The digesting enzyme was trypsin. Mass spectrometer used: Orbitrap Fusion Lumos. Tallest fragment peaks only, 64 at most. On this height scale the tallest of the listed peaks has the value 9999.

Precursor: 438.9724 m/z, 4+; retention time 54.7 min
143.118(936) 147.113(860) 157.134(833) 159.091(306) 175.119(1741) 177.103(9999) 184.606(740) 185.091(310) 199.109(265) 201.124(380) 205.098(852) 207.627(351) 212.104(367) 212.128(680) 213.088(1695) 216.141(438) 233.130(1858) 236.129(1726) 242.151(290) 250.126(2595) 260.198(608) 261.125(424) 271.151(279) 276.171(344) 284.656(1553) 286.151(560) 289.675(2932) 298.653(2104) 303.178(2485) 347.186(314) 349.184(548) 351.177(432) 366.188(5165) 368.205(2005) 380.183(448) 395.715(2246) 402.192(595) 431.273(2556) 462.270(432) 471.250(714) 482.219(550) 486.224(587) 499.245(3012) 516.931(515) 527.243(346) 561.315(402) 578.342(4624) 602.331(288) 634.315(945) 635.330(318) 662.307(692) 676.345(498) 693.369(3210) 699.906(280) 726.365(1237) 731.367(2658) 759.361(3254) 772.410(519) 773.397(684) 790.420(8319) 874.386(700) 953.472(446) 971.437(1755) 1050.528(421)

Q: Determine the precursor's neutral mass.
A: 1751.860 Da [(m/z − 1.00728) × 4].

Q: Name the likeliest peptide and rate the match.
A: GFPNRMPYPDFKQR [secure, 99%]

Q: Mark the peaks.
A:
  175.119 y1
  303.178 y2
  431.273 y3
  216.141 y3(2+)
  578.342 y4
  289.675 y4(2+)
  693.369 y5
  347.186 y5(2+)
  790.420 y6
  395.715 y6(2+)
  726.365 y11(2+)
  516.931 y12(3+)
  205.098 b2
  286.151 y2-NH3
  207.627 y3-NH3(2+)
  561.315 y4-NH3
  676.345 y5-NH3
  772.410 y6-H2O
  773.397 y6-NH3
  177.103 a2
  185.091 internal PD-CO
  212.104 internal PN
  213.088 internal PD
  233.130 internal PY-CO
  261.125 internal PY
  271.151 internal NR
  276.171 internal FK
  368.205 internal PNR
  402.192 internal NRM
  499.245 internal PNRM
  759.361 internal PNRMPY

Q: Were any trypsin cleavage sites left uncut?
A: 2, on the C-terminal side of R5 and K12.

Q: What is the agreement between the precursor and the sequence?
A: m/z calculated: 438.9714. Resulting error: +2.2 ppm.

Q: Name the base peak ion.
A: Assignment for m/z 177.103: a2, i.e. the first 2 residues (GF), charge 1+, minus CO.

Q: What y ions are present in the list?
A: y1, y2, y3, y4, y5, y6, y11 and y12.